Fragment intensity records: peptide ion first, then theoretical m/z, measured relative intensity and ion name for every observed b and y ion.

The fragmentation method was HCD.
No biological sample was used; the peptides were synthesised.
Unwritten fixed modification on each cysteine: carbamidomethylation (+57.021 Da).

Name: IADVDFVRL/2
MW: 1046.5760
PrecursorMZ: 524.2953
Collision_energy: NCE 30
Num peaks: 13
132.102 3 y1
185.128 39 b2
288.203 4 y2
300.155 34 b3
387.271 5 y3
399.224 2 b4
514.251 1 b5
534.340 23 y4
649.367 51 y5
748.435 28 y6
863.462 100 y7
916.489 2 b8
934.499 60 y8

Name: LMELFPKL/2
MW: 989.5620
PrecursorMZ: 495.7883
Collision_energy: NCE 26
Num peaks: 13
132.102 2 y1
245.132 34 b2
260.197 6 y2
357.250 54 y3
374.174 20 b3
430.241 1 b7 2+
439.246 7 y7 2+
487.258 5 b4
504.318 25 y4
617.402 21 y5
634.327 2 b5
746.445 100 y6
877.485 38 y7

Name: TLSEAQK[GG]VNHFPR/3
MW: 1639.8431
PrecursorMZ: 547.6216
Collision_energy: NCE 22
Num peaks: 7
215.139 15 b2
302.171 1 b3
570.307 2 y8 2+
605.826 5 y9 2+
670.342 7 y5
713.863 100 y11 2+
770.405 2 y12 2+